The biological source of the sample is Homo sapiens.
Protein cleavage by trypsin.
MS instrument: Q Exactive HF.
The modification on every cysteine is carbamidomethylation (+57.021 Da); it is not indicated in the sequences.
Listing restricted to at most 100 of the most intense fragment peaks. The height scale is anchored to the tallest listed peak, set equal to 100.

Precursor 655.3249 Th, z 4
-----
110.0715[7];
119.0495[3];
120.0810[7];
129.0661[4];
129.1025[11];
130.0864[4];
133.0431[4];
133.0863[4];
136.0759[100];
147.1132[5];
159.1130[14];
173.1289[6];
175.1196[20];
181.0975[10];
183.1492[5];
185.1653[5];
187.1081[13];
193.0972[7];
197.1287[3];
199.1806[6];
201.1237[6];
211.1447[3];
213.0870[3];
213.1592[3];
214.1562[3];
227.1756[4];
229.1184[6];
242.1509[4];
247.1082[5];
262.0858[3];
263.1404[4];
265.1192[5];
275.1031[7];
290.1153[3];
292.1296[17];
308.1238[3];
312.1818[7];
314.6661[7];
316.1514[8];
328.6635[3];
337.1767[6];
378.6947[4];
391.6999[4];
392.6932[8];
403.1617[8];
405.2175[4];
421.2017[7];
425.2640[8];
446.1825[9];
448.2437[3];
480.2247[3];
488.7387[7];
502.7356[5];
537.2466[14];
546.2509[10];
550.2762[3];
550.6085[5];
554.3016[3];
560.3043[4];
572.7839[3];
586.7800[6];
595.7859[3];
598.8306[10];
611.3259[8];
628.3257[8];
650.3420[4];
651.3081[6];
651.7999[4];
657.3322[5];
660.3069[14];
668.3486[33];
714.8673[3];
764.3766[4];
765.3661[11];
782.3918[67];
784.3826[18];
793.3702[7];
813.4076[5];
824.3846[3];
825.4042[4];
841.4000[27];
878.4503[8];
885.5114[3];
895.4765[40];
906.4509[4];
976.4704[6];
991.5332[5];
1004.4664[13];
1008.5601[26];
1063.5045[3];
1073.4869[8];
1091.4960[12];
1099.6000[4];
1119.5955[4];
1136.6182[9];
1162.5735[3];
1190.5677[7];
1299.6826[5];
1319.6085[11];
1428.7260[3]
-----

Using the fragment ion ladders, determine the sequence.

For precursor m/z 655.3249 and charge 4+: neutral mass 2617.270 Da.

y series (read from the C-terminus; start 19.018, water plus a proton):
y1 175.1196: +156.1018 = R
y2 312.1818: +137.0622 = H
y3 425.2640: +113.0822 = L/I
y4 554.3016: +129.0376 = E
y5 611.3259: +57.0243 = G
y6 668.3486: +57.0227 = G
y7 782.3918: +114.0432 = N
y8 895.4765: +113.0847 = L/I
y9 1008.5601: +113.0836 = L/I
y10 1136.6182: +128.0581 = Q
y11 1299.6826: +163.0644 = Y
y12 1428.7260: +129.0434 = E
Subtracting the last y ion from MH+: 1189.55 = a gap of unknown composition

Beginning at a proton (1.007), read the b ions from the N-terminus:
b ion 446.1825: +445.1752 = a gap of unknown composition
b ion 784.3826: +338.2001 = a gap of unknown composition
b ion 841.4000: +57.0174 = G
b ion 1004.4664: +163.0664 = Y
b ion 1091.4960: +87.0296 = S
b ion 1190.5677: +99.0717 = V
b ion 1319.6085: +129.0408 = E

Putting the steps together: <445.1752><338.2001>GYSVEYQLLNGGELHR. This is not a full sequence. I and L are not distinguished.

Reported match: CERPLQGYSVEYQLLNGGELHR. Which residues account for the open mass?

C[+57.0215]ER weighs 445.174, for the gap of 445.1752.
PLQ weighs 338.195, for the gap of 338.2001.
The whole peptide comes to 2617.271 Da, against 2617.270 measured.

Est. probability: 99%
Fragment assignments:
175.1196	y(1)+
312.1818	y(2)+
425.2640	y(3)+
554.3016	y(4)+
611.3259	y(5)+
668.3486	y(6)+
782.3918	y(7)+
391.6999	y(7)++
895.4765	y(8)+
448.2437	y(8)++
1008.5601	y(9)+
1136.6182	y(10)+
1299.6826	y(11)+
650.3420	y(11)++
1428.7260	y(12)+
714.8673	y(12)++
446.1825	b(3)+
328.6635	b(5)++
784.3826	b(6)+
392.6932	b(6)++
841.4000	b(7)+
421.2017	b(7)++
1004.4664	b(8)+
502.7356	b(8)++
1091.4960	b(9)+
546.2509	b(9)++
1190.5677	b(10)+
595.7859	b(10)++
1319.6085	b(11)+
660.3069	b(11)++
764.3766	y(7)-H2O+
765.3661	y(7)-NH3+
878.4503	y(8)-NH3+
991.5332	y(9)-NH3+
1119.5955	y(10)-NH3+
560.3043	y(10)-NH3++
1073.4869	b(9)-H2O+
537.2466	b(9)-H2O++
586.7800	b(10)-H2O++
651.7999	b(11)-NH3++
133.0431	a(1)+
262.0858	a(2)+
813.4076	a(7)+
976.4704	a(8)+
1063.5045	a(9)+
1162.5735	a(10)+
159.1130	internal SV-CO
183.1492	internal PL-CO
187.1081	internal SV
199.1806	internal LL-CO
201.1237	internal VE-CO
211.1447	internal PL
214.1562	internal LQ-CO
227.1756	internal LL
229.1184	internal VE
242.1509	internal LQ
290.1153	internal GYS-H2O
292.1296	internal YQ
308.1238	internal GYS
316.1514	internal SVE
405.2175	internal YQL
110.0715	imm H
136.0759	imm Y